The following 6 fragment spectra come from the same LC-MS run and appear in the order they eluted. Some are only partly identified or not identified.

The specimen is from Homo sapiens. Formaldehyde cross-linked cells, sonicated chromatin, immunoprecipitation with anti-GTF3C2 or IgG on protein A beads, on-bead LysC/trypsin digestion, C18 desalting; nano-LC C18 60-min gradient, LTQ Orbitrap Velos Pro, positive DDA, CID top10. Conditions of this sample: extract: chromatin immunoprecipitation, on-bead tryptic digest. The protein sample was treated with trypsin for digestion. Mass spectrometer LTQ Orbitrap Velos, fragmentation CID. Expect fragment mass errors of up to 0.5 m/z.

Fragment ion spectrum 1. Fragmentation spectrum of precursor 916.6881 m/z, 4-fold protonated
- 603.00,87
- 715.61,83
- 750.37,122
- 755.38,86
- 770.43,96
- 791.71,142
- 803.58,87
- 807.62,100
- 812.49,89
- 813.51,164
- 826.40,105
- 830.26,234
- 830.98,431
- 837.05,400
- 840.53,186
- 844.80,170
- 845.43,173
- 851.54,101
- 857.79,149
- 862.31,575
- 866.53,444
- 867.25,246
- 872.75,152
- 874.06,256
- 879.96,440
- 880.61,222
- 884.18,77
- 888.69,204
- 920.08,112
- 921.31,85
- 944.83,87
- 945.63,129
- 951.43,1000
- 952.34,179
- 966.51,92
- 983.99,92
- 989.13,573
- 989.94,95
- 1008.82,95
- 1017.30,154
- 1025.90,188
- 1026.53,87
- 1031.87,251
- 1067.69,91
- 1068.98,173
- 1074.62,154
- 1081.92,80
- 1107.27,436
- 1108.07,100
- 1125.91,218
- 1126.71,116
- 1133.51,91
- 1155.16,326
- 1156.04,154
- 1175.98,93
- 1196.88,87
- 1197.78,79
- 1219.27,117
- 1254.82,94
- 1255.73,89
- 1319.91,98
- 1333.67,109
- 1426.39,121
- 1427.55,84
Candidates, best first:
  LSSGPEQITLEASSTEGHPGAPSPQHTDQTEAFQK with an M+1 precursor (prob. 0.80)
Interpreted peaks:
- 603.00,87 "y10²⁺"
- 715.61,83 "unassigned"
- 750.37,122 "unassigned"
- 755.38,86 "unassigned"
- 770.43,96 "unassigned"
- 791.71,142 "unassigned"
- 803.58,87 "unassigned"
- 807.62,100 "unassigned"
- 812.49,89 "b8"
- 813.51,164 "unassigned"
- 826.40,105 "unassigned"
- 830.26,234 "unassigned"
- 830.98,431 "unassigned"
- 837.05,400 "y24³⁺"
- 840.53,186 "unassigned"
- 844.80,170 "unassigned"
- 845.43,173 "unassigned"
- 851.54,101 "y7"
- 857.79,149 "unassigned"
- 862.31,575 "unassigned"
- 866.53,444 "b26³⁺"
- 867.25,246 "unassigned"
- 872.75,152 "unassigned"
- 874.06,256 "unassigned"
- 879.96,440 "y25³⁺"
- 880.61,222 "unassigned"
- 884.18,77 "unassigned"
- 888.69,204 "unassigned"
- 920.08,112 "y17²⁺"
- 921.31,85 "unassigned"
- 944.83,87 "unassigned"
- 945.63,129 "unassigned"
- 951.43,1000 "y27³⁺"
- 952.34,179 "unassigned"
- 966.51,92 "y8"
- 983.99,92 "unassigned"
- 989.13,573 "unassigned"
- 989.94,95 "unassigned"
- 1008.82,95 "unassigned"
- 1017.30,154 "unassigned"
- 1025.90,188 "unassigned"
- 1026.53,87 "b10"
- 1031.87,251 "unassigned"
- 1067.69,91 "y9"
- 1068.98,173 "unassigned"
- 1074.62,154 "unassigned"
- 1081.92,80 "y20²⁺"
- 1107.27,436 "y31³⁺"
- 1108.07,100 "unassigned"
- 1125.91,218 "unassigned"
- 1126.71,116 "unassigned"
- 1133.51,91 "unassigned"
- 1155.16,326 "y33³⁺"
- 1156.04,154 "unassigned"
- 1175.98,93 "unassigned"
- 1196.88,87 "unassigned"
- 1197.78,79 "unassigned"
- 1219.27,117 "y23²⁺"
- 1254.82,94 "y24²⁺"
- 1255.73,89 "unassigned"
- 1319.91,98 "unassigned"
- 1333.67,109 "unassigned"
- 1426.39,121 "y27²⁺"
- 1427.55,84 "unassigned"

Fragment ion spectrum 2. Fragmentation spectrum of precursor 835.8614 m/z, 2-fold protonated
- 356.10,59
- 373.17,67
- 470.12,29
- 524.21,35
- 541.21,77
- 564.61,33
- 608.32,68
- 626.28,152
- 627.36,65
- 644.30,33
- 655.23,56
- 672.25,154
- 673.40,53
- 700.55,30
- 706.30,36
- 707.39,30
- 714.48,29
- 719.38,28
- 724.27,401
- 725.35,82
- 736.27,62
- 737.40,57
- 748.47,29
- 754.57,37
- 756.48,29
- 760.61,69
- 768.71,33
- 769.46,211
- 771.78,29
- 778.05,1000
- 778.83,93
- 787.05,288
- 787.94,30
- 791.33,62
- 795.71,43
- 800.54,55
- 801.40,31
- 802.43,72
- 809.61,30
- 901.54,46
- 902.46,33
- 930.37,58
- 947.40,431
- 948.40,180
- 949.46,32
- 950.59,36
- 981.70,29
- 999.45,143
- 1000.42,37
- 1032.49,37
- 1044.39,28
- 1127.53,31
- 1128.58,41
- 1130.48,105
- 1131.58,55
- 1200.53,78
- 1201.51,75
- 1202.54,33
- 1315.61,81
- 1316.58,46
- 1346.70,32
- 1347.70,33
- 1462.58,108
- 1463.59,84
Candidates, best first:
  AHFNAMFQPSS(ph)PTR (prob. 0.95)
PTMs: phosphorylation on S11
Formula: C70H104N21O23PS
Calculated monoisotopic mass: 1669.7072 Da
Precursor mass error: +0.6 ppm
Share of listed intensity explained: 53%
Interpreted peaks:
- 356.10,59 "b3"
- 373.17,67 "y3"
- 470.12,29 "b4"
- 524.21,35 "b5-NH3"
- 541.21,77 "b5"
- 564.61,33 "unassigned"
- 608.32,68 "unassigned"
- 626.28,152 "y6-H3PO4"
- 627.36,65 "unassigned"
- 644.30,33 "a6"
- 655.23,56 "b6-NH3"
- 672.25,154 "b6"
- 673.40,53 "b6+i"
- 700.55,30 "unassigned"
- 706.30,36 "y6-H2O"
- 707.39,30 "unassigned"
- 714.48,29 "unassigned"
- 719.38,28 "unassigned"
- 724.27,401 "y6"
- 725.35,82 "y6+i"
- 736.27,62 "unassigned"
- 737.40,57 "unassigned"
- 748.47,29 "unassigned"
- 754.57,37 "unassigned"
- 756.48,29 "unassigned"
- 760.61,69 "unassigned"
- 768.71,33 "unassigned"
- 769.46,211 "unassigned"
- 771.78,29 "unassigned"
- 778.05,1000 "unassigned"
- 778.83,93 "unassigned"
- 787.05,288 "precursor-H3PO4²⁺"
- 787.94,30 "unassigned"
- 791.33,62 "unassigned"
- 795.71,43 "unassigned"
- 800.54,55 "unassigned"
- 801.40,31 "unassigned"
- 802.43,72 "unassigned"
- 809.61,30 "unassigned"
- 901.54,46 "y8-H3PO4"
- 902.46,33 "y8-H3PO4+i"
- 930.37,58 "b8-NH3"
- 947.40,431 "b8"
- 948.40,180 "b8+i"
- 949.46,32 "unassigned"
- 950.59,36 "unassigned"
- 981.70,29 "unassigned"
- 999.45,143 "y8"
- 1000.42,37 "y8+i"
- 1032.49,37 "y9-H3PO4"
- 1044.39,28 "b9"
- 1127.53,31 "unassigned"
- 1128.58,41 "unassigned"
- 1130.48,105 "y9"
- 1131.58,55 "unassigned"
- 1200.53,78 "b11-H3PO4"
- 1201.51,75 "unassigned"
- 1202.54,33 "unassigned"
- 1315.61,81 "y11"
- 1316.58,46 "y11+i"
- 1346.70,32 "unassigned"
- 1347.70,33 "unassigned"
- 1462.58,108 "y12"
- 1463.59,84 "y12+i"

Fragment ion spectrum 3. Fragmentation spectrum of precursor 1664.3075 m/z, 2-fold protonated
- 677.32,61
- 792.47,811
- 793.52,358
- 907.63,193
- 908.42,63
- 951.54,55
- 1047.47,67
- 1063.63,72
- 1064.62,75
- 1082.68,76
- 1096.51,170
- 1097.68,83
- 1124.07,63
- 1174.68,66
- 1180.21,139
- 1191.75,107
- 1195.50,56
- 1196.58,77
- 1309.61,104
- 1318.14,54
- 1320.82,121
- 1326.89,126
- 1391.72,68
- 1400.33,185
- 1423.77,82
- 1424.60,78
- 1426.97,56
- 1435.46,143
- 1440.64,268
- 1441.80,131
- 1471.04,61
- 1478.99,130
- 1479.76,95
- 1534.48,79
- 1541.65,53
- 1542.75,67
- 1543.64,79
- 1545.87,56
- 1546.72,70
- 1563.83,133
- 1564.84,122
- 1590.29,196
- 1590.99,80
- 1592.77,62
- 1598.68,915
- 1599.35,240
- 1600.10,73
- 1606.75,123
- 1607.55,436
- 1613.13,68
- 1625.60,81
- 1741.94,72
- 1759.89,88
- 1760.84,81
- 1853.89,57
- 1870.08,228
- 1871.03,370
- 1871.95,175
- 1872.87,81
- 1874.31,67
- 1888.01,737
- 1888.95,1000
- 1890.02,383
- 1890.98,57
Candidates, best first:
  DQQSAFYEILNMPNLNEEQRN(deam)GFIQSLK (prob. 0.90)
PTMs: deamidation on N21
Formula: C145H223N39O49S
Calculated monoisotopic mass: 3326.5878 Da
Precursor mass error: +3.8 ppm
Share of listed intensity explained: 53%
Interpreted peaks:
- 677.32,61 "b6"
- 792.47,811 "y7"
- 793.52,358 "y7+i"
- 907.63,193 "y8"
- 908.42,63 "unassigned"
- 951.54,55 "b8-H2O"
- 1047.47,67 "unassigned"
- 1063.63,72 "y9"
- 1064.62,75 "b9-H2O"
- 1082.68,76 "b9"
- 1096.51,170 "unassigned"
- 1097.68,83 "unassigned"
- 1124.07,63 "unassigned"
- 1174.68,66 "y10-NH3"
- 1180.21,139 "y20²⁺"
- 1191.75,107 "y10"
- 1195.50,56 "b10"
- 1196.58,77 "unassigned"
- 1309.61,104 "b11"
- 1318.14,54 "unassigned"
- 1320.82,121 "y11"
- 1326.89,126 "unassigned"
- 1391.72,68 "unassigned"
- 1400.33,185 "unassigned"
- 1423.77,82 "b12-NH3"
- 1424.60,78 "b12-NH3+i"
- 1426.97,56 "unassigned"
- 1435.46,143 "y24²⁺"
- 1440.64,268 "b12"
- 1441.80,131 "b12+i"
- 1471.04,61 "unassigned"
- 1478.99,130 "y25²⁺"
- 1479.76,95 "unassigned"
- 1534.48,79 "unassigned"
- 1541.65,53 "unassigned"
- 1542.75,67 "y26²⁺"
- 1543.64,79 "unassigned"
- 1545.87,56 "y13-H2O"
- 1546.72,70 "y13-NH3"
- 1563.83,133 "y13"
- 1564.84,122 "y13+i"
- 1590.29,196 "unassigned"
- 1590.99,80 "unassigned"
- 1592.77,62 "unassigned"
- 1598.68,915 "unassigned"
- 1599.35,240 "unassigned"
- 1600.10,73 "unassigned"
- 1606.75,123 "y27²⁺"
- 1607.55,436 "unassigned"
- 1613.13,68 "unassigned"
- 1625.60,81 "unassigned"
- 1741.94,72 "unassigned"
- 1759.89,88 "unassigned"
- 1760.84,81 "unassigned"
- 1853.89,57 "unassigned"
- 1870.08,228 "y16-H2O"
- 1871.03,370 "unassigned"
- 1871.95,175 "unassigned"
- 1872.87,81 "unassigned"
- 1874.31,67 "unassigned"
- 1888.01,737 "y16"
- 1888.95,1000 "y16+i"
- 1890.02,383 "unassigned"
- 1890.98,57 "unassigned"

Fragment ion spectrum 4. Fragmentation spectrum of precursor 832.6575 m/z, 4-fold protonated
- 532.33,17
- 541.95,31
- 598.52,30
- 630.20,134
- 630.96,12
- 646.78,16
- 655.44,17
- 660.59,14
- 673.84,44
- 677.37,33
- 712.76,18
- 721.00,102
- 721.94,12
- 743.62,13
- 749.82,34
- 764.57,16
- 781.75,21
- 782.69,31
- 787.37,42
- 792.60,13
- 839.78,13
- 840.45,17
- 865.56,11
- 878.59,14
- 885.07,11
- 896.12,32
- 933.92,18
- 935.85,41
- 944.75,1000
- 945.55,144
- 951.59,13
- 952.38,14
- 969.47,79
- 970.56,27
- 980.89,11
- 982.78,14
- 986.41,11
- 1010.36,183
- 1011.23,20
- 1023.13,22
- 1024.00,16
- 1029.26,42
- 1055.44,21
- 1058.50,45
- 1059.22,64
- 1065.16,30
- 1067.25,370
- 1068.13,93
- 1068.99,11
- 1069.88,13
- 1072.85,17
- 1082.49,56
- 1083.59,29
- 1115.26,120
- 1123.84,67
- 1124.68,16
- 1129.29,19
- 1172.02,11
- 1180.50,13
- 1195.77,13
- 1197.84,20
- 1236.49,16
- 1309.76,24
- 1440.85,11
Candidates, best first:
  DQQSAFYEILNMPNLNEEQRN(deam)GFIQSLK (prob. 0.85)
  DQQSAFYEILNMPN(deam)LNEEQRNGFIQSLK (prob. 0.05)
PTMs: deamidation on N21
Formula: C145H223N39O49S
Calculated monoisotopic mass: 3326.5878 Da
Precursor mass error: +3.9 ppm
Share of listed intensity explained: 65%
Interpreted peaks (first sequence):
- 532.33,17 "unassigned"
- 541.95,31 "unassigned"
- 598.52,30 "unassigned"
- 630.20,134 "y16³⁺"
- 630.96,12 "unassigned"
- 646.78,16 "unassigned"
- 655.44,17 "unassigned"
- 660.59,14 "unassigned"
- 673.84,44 "y17³⁺"
- 677.37,33 "b6"
- 712.76,18 "unassigned"
- 721.00,102 "b12²⁺"
- 721.94,12 "unassigned"
- 743.62,13 "unassigned"
- 749.82,34 "unassigned"
- 764.57,16 "unassigned"
- 781.75,21 "unassigned"
- 782.69,31 "y13²⁺"
- 787.37,42 "y20³⁺"
- 792.60,13 "unassigned"
- 839.78,13 "unassigned"
- 840.45,17 "unassigned"
- 865.56,11 "unassigned"
- 878.59,14 "unassigned"
- 885.07,11 "unassigned"
- 896.12,32 "y15²⁺"
- 933.92,18 "unassigned"
- 935.85,41 "unassigned"
- 944.75,1000 "y16²⁺"
- 945.55,144 "unassigned"
- 951.59,13 "unassigned"
- 952.38,14 "unassigned"
- 969.47,79 "b8"
- 970.56,27 "b8+i"
- 980.89,11 "unassigned"
- 982.78,14 "unassigned"
- 986.41,11 "unassigned"
- 1010.36,183 "y17²⁺"
- 1011.23,20 "unassigned"
- 1023.13,22 "unassigned"
- 1024.00,16 "unassigned"
- 1029.26,42 "unassigned"
- 1055.44,21 "unassigned"
- 1058.50,45 "unassigned"
- 1059.22,64 "unassigned"
- 1065.16,30 "unassigned"
- 1067.25,370 "y18²⁺"
- 1068.13,93 "unassigned"
- 1068.99,11 "unassigned"
- 1069.88,13 "unassigned"
- 1072.85,17 "unassigned"
- 1082.49,56 "b9"
- 1083.59,29 "b9+i"
- 1115.26,120 "unassigned"
- 1123.84,67 "y19²⁺"
- 1124.68,16 "unassigned"
- 1129.29,19 "unassigned"
- 1172.02,11 "unassigned"
- 1180.50,13 "unassigned"
- 1195.77,13 "unassigned"
- 1197.84,20 "unassigned"
- 1236.49,16 "unassigned"
- 1309.76,24 "b11"
- 1440.85,11 "unassigned"

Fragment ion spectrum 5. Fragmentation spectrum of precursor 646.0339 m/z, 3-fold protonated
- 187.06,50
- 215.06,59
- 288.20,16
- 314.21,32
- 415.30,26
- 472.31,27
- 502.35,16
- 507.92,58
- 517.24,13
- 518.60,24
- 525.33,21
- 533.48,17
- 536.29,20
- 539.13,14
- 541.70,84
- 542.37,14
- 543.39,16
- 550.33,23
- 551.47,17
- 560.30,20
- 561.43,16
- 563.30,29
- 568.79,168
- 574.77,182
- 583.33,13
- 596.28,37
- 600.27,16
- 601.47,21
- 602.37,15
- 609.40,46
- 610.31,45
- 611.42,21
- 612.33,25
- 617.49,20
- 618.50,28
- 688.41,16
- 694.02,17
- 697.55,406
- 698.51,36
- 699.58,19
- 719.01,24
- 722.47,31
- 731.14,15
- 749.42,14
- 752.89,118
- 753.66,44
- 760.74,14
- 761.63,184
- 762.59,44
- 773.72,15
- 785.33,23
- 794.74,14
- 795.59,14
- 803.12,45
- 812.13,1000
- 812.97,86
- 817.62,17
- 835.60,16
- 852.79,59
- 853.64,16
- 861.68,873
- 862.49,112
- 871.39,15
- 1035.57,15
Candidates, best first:
  TLVTQN(deam)SGVEALIHAILR (prob. 0.40)
Interpreted peaks:
- 187.06,50 "a2"
- 215.06,59 "b2"
- 288.20,16 "unassigned"
- 314.21,32 "b3"
- 415.30,26 "b4"
- 472.31,27 "y4"
- 502.35,16 "unassigned"
- 507.92,58 "unassigned"
- 517.24,13 "unassigned"
- 518.60,24 "y9²⁺"
- 525.33,21 "b5-H2O"
- 533.48,17 "unassigned"
- 536.29,20 "unassigned"
- 539.13,14 "unassigned"
- 541.70,84 "y15³⁺"
- 542.37,14 "unassigned"
- 543.39,16 "unassigned"
- 550.33,23 "unassigned"
- 551.47,17 "unassigned"
- 560.30,20 "unassigned"
- 561.43,16 "unassigned"
- 563.30,29 "unassigned"
- 568.79,168 "y16-H2O³⁺"
- 574.77,182 "y16³⁺"
- 583.33,13 "unassigned"
- 596.28,37 "y11²⁺"
- 600.27,16 "unassigned"
- 601.47,21 "unassigned"
- 602.37,15 "unassigned"
- 609.40,46 "y5"
- 610.31,45 "unassigned"
- 611.42,21 "unassigned"
- 612.33,25 "unassigned"
- 617.49,20 "unassigned"
- 618.50,28 "unassigned"
- 688.41,16 "unassigned"
- 694.02,17 "unassigned"
- 697.55,406 "y13²⁺"
- 698.51,36 "unassigned"
- 699.58,19 "unassigned"
- 719.01,24 "unassigned"
- 722.47,31 "y6"
- 731.14,15 "unassigned"
- 749.42,14 "unassigned"
- 752.89,118 "y14-NH3²⁺ or y14-H2O²⁺"
- 753.66,44 "unassigned"
- 760.74,14 "unassigned"
- 761.63,184 "y14²⁺"
- 762.59,44 "unassigned"
- 773.72,15 "unassigned"
- 785.33,23 "b8-NH3"
- 794.74,14 "unassigned"
- 795.59,14 "unassigned"
- 803.12,45 "unassigned"
- 812.13,1000 "y15²⁺"
- 812.97,86 "unassigned"
- 817.62,17 "unassigned"
- 835.60,16 "unassigned"
- 852.79,59 "unassigned"
- 853.64,16 "unassigned"
- 861.68,873 "y16²⁺"
- 862.49,112 "unassigned"
- 871.39,15 "unassigned"
- 1035.57,15 "unassigned"

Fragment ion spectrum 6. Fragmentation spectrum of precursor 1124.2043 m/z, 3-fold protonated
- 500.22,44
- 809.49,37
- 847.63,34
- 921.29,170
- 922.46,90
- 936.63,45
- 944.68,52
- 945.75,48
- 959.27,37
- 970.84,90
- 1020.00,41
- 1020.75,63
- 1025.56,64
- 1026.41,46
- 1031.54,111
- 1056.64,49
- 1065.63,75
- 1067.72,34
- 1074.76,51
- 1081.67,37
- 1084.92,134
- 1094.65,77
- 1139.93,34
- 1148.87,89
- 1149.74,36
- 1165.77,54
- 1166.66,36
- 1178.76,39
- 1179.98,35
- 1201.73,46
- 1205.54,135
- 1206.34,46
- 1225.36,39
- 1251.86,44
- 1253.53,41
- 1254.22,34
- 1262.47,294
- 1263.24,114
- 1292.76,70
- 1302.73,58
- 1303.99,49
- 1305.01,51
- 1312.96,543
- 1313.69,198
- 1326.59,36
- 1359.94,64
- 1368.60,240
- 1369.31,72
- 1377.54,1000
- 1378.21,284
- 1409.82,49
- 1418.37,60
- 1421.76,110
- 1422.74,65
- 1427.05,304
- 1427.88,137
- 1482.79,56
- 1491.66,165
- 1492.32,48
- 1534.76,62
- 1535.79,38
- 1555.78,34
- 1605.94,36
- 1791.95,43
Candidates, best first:
  EMQEVETNLQ(deam)EVVFDYLHATAYQNTALGR (prob. 0.35)
  EMQEVETNLQEVVFDYLHATAYQN(deam)TALGR (prob. 0.10)
  EMQEVETN(deam)LQEVVFDYLHATAYQNTALGR (prob. 0.10)
Interpreted peaks (first sequence):
- 500.22,44 "unassigned"
- 809.49,37 "unassigned"
- 847.63,34 "unassigned"
- 921.29,170 "y16²⁺"
- 922.46,90 "unassigned"
- 936.63,45 "unassigned"
- 944.68,52 "unassigned"
- 945.75,48 "unassigned"
- 959.27,37 "unassigned"
- 970.84,90 "y17²⁺"
- 1020.00,41 "y18²⁺"
- 1020.75,63 "unassigned"
- 1025.56,64 "unassigned"
- 1026.41,46 "unassigned"
- 1031.54,111 "y27-H2O³⁺"
- 1056.64,49 "unassigned"
- 1065.63,75 "unassigned"
- 1067.72,34 "unassigned"
- 1074.76,51 "unassigned"
- 1081.67,37 "unassigned"
- 1084.92,134 "y19²⁺"
- 1094.65,77 "unassigned"
- 1139.93,34 "unassigned"
- 1148.87,89 "y20²⁺"
- 1149.74,36 "unassigned"
- 1165.77,54 "y11"
- 1166.66,36 "y11+i"
- 1178.76,39 "unassigned"
- 1179.98,35 "unassigned"
- 1201.73,46 "unassigned"
- 1205.54,135 "y21²⁺"
- 1206.34,46 "unassigned"
- 1225.36,39 "b21²⁺"
- 1251.86,44 "unassigned"
- 1253.53,41 "unassigned"
- 1254.22,34 "unassigned"
- 1262.47,294 "y22²⁺"
- 1263.24,114 "unassigned"
- 1292.76,70 "unassigned"
- 1302.73,58 "y12"
- 1303.99,49 "unassigned"
- 1305.01,51 "unassigned"
- 1312.96,543 "y23²⁺"
- 1313.69,198 "unassigned"
- 1326.59,36 "unassigned"
- 1359.94,64 "unassigned"
- 1368.60,240 "y24-H2O²⁺"
- 1369.31,72 "unassigned"
- 1377.54,1000 "y24²⁺"
- 1378.21,284 "unassigned"
- 1409.82,49 "unassigned"
- 1418.37,60 "unassigned"
- 1421.76,110 "unassigned"
- 1422.74,65 "unassigned"
- 1427.05,304 "y25²⁺"
- 1427.88,137 "unassigned"
- 1482.79,56 "unassigned"
- 1491.66,165 "y26²⁺"
- 1492.32,48 "unassigned"
- 1534.76,62 "unassigned"
- 1535.79,38 "unassigned"
- 1555.78,34 "y27²⁺"
- 1605.94,36 "unassigned"
- 1791.95,43 "unassigned"